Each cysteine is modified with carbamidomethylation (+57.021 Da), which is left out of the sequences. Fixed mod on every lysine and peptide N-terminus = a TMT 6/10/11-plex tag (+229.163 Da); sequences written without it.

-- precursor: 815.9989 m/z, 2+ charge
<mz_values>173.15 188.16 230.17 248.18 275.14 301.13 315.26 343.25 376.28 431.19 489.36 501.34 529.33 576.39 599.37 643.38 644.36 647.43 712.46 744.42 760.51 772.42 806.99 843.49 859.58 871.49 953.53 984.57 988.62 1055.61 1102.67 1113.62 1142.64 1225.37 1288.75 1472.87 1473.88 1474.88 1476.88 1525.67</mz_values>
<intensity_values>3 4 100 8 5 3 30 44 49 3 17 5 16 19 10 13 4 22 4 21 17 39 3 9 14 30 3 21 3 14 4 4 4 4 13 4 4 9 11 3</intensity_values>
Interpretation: LWNEVLASLK (99%)
Precursor error: -1.7 ppm; Cleavages seen: 9 of 9; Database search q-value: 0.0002; Protein's organism: Homo sapiens
Assigned peaks: 230.17 is cleaved tag, 301.13 is int(WN), 315.26 is a1, 343.25 is b1, 376.28 is y1, 489.36 is y2, 501.34 is a2, 529.33 is b2, 576.39 is y3, 643.38 is b3, 647.43 is y4, 744.42 is a4, 760.51 is y5, 772.42 is b4, 806.99 is precursor-18^2, 859.58 is y6, 871.49 is b5, 984.57 is b6, 988.62 is y7, 1055.61 is b7, 1102.67 is y8, 1142.64 is b8, 1288.75 is y9

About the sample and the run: The origin of the sample is Homo sapiens. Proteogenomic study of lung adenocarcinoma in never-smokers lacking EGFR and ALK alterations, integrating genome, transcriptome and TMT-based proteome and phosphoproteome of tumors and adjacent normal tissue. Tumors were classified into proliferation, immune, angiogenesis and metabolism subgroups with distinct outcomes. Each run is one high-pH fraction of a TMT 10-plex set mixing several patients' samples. The peptides come from proteins digested with trypsin. How were the spectra acquired? On Q Exactive, using HCD.